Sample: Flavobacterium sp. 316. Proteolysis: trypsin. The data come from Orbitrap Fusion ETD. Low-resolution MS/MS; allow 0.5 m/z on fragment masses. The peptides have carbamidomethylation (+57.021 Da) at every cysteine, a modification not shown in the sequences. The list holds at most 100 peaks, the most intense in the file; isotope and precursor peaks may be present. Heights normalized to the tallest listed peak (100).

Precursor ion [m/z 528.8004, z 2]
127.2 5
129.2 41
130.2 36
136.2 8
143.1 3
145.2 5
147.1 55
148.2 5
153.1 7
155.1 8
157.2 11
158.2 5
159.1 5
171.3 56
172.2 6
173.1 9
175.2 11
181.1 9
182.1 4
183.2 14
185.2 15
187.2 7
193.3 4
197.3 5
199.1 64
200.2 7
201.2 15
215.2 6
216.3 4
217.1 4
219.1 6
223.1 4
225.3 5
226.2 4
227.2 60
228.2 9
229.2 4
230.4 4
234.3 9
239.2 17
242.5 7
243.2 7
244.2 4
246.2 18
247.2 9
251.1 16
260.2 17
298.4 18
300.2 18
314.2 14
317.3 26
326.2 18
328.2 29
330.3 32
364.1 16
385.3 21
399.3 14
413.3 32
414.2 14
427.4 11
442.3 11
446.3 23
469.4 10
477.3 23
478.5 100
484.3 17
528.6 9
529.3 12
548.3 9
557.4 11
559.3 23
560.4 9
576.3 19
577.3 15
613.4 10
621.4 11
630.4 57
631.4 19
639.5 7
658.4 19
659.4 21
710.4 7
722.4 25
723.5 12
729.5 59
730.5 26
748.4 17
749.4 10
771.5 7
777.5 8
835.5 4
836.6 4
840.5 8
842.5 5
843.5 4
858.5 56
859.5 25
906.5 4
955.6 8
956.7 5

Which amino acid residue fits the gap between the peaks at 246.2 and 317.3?
Peak-to-peak difference 71.1; matches alanine (A), residue mass 71.0.

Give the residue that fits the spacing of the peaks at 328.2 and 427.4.
The step is 99.2; valine (V) has residue mass 99.1 and matches it.

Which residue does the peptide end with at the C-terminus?
Lysine, written K.

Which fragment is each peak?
[(147.1, "y1"), (246.2, "y2"), (317.3, "y3"), (446.3, "y4"), (559.3, "y5"), (630.4, "y6"), (729.5, "y7"), (858.5, "y8"), (955.6, "y9"), (478.5, "y9++"), (199.1, "b2"), (328.2, "b3"), (427.4, "b4"), (129.2, "y1-H2O"), (613.4, "y6-NH3"), (840.5, "y8-H2O"), (181.1, "b2-H2O"), (722.4, "b7-H2O"), (171.3, "a2"), (399.3, "a4"), (300.2, "a3 or y3-NH3"), (560.4, "y5 M+1"), (631.4, "y6 M+1"), (723.5, "b7-H2O M+1"), (730.5, "y7 M+1"), (859.5, "y8 M+1"), (956.7, "y9 M+1")]

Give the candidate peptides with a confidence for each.
TPEVAIEAVK, probability 99%

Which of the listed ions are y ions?
y1, y2, y3, y4, y5, y6, y7, y8 and y9.